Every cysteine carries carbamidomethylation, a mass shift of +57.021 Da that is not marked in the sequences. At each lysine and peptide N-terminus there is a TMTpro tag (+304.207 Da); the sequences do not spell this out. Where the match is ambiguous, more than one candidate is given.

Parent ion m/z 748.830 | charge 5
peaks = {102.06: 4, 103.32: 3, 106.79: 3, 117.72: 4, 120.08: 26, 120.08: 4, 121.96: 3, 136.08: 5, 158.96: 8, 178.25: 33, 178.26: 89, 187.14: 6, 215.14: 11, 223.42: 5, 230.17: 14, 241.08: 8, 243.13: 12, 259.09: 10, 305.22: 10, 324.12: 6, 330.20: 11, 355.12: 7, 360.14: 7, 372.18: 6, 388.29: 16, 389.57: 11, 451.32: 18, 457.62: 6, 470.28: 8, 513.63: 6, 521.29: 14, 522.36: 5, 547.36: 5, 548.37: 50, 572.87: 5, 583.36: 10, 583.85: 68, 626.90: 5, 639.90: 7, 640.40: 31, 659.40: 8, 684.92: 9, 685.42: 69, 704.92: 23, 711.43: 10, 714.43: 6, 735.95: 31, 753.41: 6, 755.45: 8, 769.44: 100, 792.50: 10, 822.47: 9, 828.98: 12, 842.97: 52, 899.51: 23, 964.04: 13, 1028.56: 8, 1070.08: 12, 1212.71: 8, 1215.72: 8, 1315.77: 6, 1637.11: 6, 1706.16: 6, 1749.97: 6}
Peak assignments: 102.06 immonium E | 120.08 immonium F | 136.08 immonium Y | 187.14 TL-CO internal | 215.14 TL internal | 241.08 EE-H2O internal | 243.13 IE internal | 259.09 EE internal | 305.22 cleaved tag | 360.14 EET internal | 372.18 IEE internal | 451.32 y1+ | 521.29 b2+ | 547.36 NK internal | 548.37 y2+ | 583.85 b5++ | 640.40 b6++ | 659.40 PEK internal | 685.42 y6++ | 704.92 b7++ | 711.43 y3+ | 735.95 y7++ | 769.44 b8++ | 822.47 PEKY internal | 842.97 b9++ | 899.51 b10++ | 964.04 b11++ | 1028.56 b12++ | 1070.08 b13-H2O++
Likeliest peptide: TDVNKIEEFLEETLTPEKYPK - 99%
Modified residues: only the fixed ones
Elemental formula: C146[13C]28H279N29[15N]8O51
Calculated monoisotopic mass: 3739.1078 Da
Matched intensity: 64%
Cleavages seen: 14 of 20
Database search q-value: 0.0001
From protein: Chloride intracellular channel protein 5 (Clic5, Q8BXK9)
Protein's organism: Mus musculus
Neutral mass: 3739.114 Da

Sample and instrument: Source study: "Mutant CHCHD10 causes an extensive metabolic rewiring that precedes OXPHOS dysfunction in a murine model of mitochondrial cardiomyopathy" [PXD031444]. Species: Mus musculus. Sample details: material: heart. The proteins underwent trypsin digestion. Instrument and fragmentation method: Orbitrap Fusion Lumos, HCD.